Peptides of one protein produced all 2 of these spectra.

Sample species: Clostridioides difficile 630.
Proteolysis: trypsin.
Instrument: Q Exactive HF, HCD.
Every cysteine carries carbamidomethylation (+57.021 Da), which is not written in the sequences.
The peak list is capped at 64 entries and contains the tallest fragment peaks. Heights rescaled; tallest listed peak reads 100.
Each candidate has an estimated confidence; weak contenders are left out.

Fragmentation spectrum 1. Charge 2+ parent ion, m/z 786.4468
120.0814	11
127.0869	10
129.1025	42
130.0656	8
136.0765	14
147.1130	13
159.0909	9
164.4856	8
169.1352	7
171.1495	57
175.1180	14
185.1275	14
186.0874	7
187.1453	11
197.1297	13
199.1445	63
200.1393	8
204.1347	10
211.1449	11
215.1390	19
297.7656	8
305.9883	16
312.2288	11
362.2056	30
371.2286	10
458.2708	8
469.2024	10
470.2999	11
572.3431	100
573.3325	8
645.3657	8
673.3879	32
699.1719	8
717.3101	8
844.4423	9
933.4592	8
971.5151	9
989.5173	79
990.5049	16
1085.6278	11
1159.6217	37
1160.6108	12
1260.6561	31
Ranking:
- VVITGLGCVTPLGTGK, secure
Assignments:
120.0814	11	none
127.0869	10	none
129.1025	42	y1-H2O
130.0656	8	none
136.0765	14	none
147.1130	13	y1
159.0909	9	none
164.4856	8	none
169.1352	7	none
171.1495	57	a2
175.1180	14	none
185.1275	14	none
186.0874	7	none
187.1453	11	internal IT-CO
197.1297	13	internal IT-H2O
199.1445	63	b2
200.1393	8	none
204.1347	10	y2
211.1449	11	internal PL
215.1390	19	internal IT
297.7656	8	none
305.9883	16	none
312.2288	11	b3
362.2056	30	y4
371.2286	10	internal VITG
458.2708	8	none
469.2024	10	none
470.2999	11	b5
572.3431	100	y6
573.3325	8	none
645.3657	8	none
673.3879	32	y7
699.1719	8	none
717.3101	8	none
844.4423	9	none
933.4592	8	none
971.5151	9	y10-H2O
989.5173	79	y10
990.5049	16	none
1085.6278	11	none
1159.6217	37	y12
1160.6108	12	none
1260.6561	31	y13

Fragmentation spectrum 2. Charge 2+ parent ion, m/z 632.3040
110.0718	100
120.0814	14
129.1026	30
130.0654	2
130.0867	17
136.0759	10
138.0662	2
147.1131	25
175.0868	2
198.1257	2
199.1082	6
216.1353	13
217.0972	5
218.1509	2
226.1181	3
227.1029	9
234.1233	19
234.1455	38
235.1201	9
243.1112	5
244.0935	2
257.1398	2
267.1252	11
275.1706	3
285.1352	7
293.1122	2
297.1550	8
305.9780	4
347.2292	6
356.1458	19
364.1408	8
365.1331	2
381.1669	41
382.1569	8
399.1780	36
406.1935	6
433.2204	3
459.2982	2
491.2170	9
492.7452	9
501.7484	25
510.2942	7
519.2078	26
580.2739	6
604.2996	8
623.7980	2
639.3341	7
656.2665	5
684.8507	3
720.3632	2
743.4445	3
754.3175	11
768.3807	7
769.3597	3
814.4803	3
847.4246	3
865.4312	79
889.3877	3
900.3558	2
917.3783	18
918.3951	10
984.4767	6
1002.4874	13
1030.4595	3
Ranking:
- NFHPEEYISK, secure
Assignments:
110.0718	100	imm. H
120.0814	14	imm. F
129.1026	30	y1-H2O
130.0654	2	none
130.0867	17	y1-NH3
136.0759	10	imm. Y
138.0662	2	none
147.1131	25	y1
175.0868	2	none
198.1257	2	none
199.1082	6	internal PE-CO
216.1353	13	y2-H2O
217.0972	5	none
218.1509	2	none
226.1181	3	none
227.1029	9	internal PE
234.1233	19	a2
234.1455	38	y2
235.1201	9	internal HP
243.1112	5	none
244.0935	2	none
257.1398	2	internal FH-CO
267.1252	11	none
275.1706	3	none
285.1352	7	internal FH
293.1122	2	internal EY
297.1550	8	none
305.9780	4	none
347.2292	6	y3
356.1458	19	internal PEE
364.1408	8	none
365.1331	2	none
381.1669	41	b3-H2O
382.1569	8	none
399.1780	36	b3
406.1935	6	none
433.2204	3	y7 2+
459.2982	2	none
491.2170	9	none
492.7452	9	y8-H2O 2+
501.7484	25	y8 2+
510.2942	7	y4
519.2078	26	internal PEEY
580.2739	6	none
604.2996	8	none
623.7980	2	precursor-NH3 2+
639.3341	7	y5
656.2665	5	none
684.8507	3	none
720.3632	2	none
743.4445	3	none
754.3175	11	b6
768.3807	7	y6
769.3597	3	none
814.4803	3	none
847.4246	3	y7-H2O
865.4312	79	y7
889.3877	3	a7
900.3558	2	b7-NH3
917.3783	18	b7
918.3951	10	none
984.4767	6	y8-H2O
1002.4874	13	y8
1030.4595	3	b8

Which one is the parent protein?
3-oxoacyl-[acyl-carrier-protein] synthase 2 (fabF, Q18B43).

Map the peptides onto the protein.
VVITGLGCVTPLGTGK (5-20), NFHPEEYISK (55-64).

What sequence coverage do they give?
Sequence coverage: 26/412 residues, 6%.